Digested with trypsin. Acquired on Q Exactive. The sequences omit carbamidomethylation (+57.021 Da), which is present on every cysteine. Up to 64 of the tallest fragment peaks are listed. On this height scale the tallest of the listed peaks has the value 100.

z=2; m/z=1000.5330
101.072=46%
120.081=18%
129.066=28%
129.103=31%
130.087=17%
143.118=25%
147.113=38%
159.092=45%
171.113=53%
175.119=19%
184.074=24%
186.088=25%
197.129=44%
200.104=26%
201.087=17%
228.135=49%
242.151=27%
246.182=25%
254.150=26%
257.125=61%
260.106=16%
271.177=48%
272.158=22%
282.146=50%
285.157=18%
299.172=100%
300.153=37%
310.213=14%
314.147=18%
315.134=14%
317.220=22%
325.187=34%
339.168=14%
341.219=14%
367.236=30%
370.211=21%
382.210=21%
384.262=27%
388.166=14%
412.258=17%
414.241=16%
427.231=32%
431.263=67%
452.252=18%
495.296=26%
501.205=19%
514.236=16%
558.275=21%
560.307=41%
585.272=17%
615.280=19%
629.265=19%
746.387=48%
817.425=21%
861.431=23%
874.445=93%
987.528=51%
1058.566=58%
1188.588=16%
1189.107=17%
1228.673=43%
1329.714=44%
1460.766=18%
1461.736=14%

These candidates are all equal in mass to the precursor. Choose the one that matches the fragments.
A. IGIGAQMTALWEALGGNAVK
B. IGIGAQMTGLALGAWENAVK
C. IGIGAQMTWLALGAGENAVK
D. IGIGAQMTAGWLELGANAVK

B fits best.

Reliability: almost certain
Assignments: [(101.072, "Q immonium"), (129.103, "y1-H2O"), (130.087, "y1-NH3"), (143.118, "a2"), (147.113, "y1"), (159.092, "W immonium"), (171.113, "b2"), (228.135, "int. GIG"), (242.151, "int. IGA"), (246.182, "y2"), (257.125, "int. GAQ"), (285.157, "int. NAV"), (299.172, "int. GIGA"), (317.220, "y3"), (341.219, "b4"), (370.211, "int. IGAQ"), (384.262, "a5"), (388.166, "int. GAQM"), (412.258, "b5"), (414.241, "y4-NH3"), (431.263, "y4"), (560.307, "y5"), (746.387, "y6"), (817.425, "y7"), (874.445, "y8"), (987.528, "y9"), (1058.566, "y10"), (1228.673, "y12"), (1329.714, "y13"), (1460.766, "y14")]